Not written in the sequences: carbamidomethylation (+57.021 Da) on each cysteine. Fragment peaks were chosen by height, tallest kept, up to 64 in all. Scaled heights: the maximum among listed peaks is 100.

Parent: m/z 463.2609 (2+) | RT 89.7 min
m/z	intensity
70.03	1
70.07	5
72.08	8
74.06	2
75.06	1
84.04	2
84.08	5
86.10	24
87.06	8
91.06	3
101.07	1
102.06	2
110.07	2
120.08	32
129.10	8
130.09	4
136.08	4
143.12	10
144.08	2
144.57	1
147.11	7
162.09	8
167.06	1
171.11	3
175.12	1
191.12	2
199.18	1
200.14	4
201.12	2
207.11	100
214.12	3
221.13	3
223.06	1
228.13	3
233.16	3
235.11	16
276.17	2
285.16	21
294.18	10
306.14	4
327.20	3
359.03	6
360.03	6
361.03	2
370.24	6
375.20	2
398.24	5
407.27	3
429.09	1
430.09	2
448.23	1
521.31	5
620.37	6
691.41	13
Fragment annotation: {"72.08": "imm. V", "84.08": "imm. K-NH3", "86.10": "imm. L/I", "87.06": "imm. N", "120.08": "imm. F", "129.10": "y(1)-H2O", "130.09": "y(1)-NH3", "143.12": "int(AV-CO)", "147.11": "y(1)", "171.11": "int(AV)", "200.14": "int(NI-CO)", "207.11": "a(2)", "214.12": "int(VN)", "228.13": "int(NI)", "235.11": "b(2)", "276.17": "y(2)-H2O", "285.16": "int(AVN)", "294.18": "y(2)", "306.14": "b(3)", "327.20": "int(VNI)", "375.20": "int(NIF)", "398.24": "int(AVNI)", "407.27": "y(3)", "521.31": "y(4)", "620.37": "y(5)", "691.41": "y(6)"}
Rank 1: SFAVNIFK (firm)
Calculated monoisotopic mass: 924.5069 Da
Matched intensity: 81%
Cleavages seen: 6 of 7
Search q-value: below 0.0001
Stretches of unproven order: S1-F2

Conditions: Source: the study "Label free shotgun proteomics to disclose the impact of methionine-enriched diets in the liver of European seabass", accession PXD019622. The sample was obtained from Dicentrarchus labrax. The sample: material: liver; time: 85 days of feeding. The proteins were cleaved with trypsin. Recorded on Q Exactive.